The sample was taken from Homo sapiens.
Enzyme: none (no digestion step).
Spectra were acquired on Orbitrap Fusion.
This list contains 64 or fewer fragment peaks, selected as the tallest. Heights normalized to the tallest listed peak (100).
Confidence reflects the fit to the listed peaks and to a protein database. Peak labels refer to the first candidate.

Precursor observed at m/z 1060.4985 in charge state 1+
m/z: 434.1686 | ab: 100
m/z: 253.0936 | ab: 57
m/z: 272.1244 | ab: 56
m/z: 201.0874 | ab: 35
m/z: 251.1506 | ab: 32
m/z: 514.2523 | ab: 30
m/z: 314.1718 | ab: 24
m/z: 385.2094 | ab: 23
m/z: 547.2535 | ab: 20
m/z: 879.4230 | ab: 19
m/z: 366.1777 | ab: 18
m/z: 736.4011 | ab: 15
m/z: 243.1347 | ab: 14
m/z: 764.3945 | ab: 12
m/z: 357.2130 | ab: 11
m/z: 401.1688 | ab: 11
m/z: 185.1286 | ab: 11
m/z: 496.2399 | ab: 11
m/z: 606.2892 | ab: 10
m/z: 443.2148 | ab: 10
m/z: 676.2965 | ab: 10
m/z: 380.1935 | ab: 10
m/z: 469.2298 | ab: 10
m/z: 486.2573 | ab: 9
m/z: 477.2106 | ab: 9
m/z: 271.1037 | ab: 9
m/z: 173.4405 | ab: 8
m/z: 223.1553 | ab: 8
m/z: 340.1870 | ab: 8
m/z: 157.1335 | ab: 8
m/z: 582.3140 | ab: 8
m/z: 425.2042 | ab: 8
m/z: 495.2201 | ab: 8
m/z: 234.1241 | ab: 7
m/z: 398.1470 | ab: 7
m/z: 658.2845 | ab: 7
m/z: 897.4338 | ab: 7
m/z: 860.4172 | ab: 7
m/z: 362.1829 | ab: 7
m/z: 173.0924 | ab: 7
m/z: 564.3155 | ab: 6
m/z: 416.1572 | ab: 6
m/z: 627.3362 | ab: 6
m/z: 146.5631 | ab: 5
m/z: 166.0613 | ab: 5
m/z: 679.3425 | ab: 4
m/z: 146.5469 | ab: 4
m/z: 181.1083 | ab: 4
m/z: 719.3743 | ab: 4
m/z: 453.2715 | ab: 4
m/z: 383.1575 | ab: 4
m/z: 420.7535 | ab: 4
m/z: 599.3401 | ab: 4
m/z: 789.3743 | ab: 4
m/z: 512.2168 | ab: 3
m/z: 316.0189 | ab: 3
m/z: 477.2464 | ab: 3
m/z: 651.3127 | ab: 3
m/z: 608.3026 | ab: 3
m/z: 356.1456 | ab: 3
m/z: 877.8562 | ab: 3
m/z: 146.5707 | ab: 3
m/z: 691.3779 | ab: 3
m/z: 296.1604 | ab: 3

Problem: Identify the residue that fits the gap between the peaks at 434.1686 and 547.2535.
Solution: Between the peaks lies a gap of 113.0849, matching leucine or isoleucine (L/I), for which the residue mass is 113.0841.

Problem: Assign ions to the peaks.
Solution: {"int AL-28": 157.1335, "a2": 173.0924, "int AL": 185.1286, "b2": 201.0874, "int LH-28": 223.1553, "int LE": 243.1347, "int LH": 251.1506, "int HD": 253.0936, "b3": 272.1244, "int EAL-18": 296.1604, "int EAL": 314.1718, "a4": 357.2130, "int ELH-18": 362.1829, "int LHD": 366.1777, "int ELH": 380.1935, "b4": 385.2094, "y3-18": 416.1572, "y3": 434.1686, "int EALE": 443.2148, "a5": 486.2573, "int ELHD": 495.2201, "b5-18": 496.2399, "b5": 514.2523, "y4": 547.2535, "a6": 599.3401, "b6": 627.3362, "y5-18": 658.2845, "y5": 676.2965, "a7": 736.4011, "b7": 764.3945, "y6": 789.3743, "y7": 860.4172, "b8": 879.4230}

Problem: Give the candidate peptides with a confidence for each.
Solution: AEALELHDY (prob. 99%)

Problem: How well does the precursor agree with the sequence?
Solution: The m/z should be 1060.4946 in theory, so the error is +3.7 ppm.

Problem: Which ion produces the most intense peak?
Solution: The peak at m/z 434.1686 is the ion y3, which here means the last 3 residues (HDY), charge 1+.

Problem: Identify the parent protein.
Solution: Bromodomain-containing protein 3 (BRD3, Q15059), residues 340 to 348.

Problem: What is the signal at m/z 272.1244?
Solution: The peak at m/z 272.1244 comes from b3, that is, the first 3 residues (AEA), charge 1+.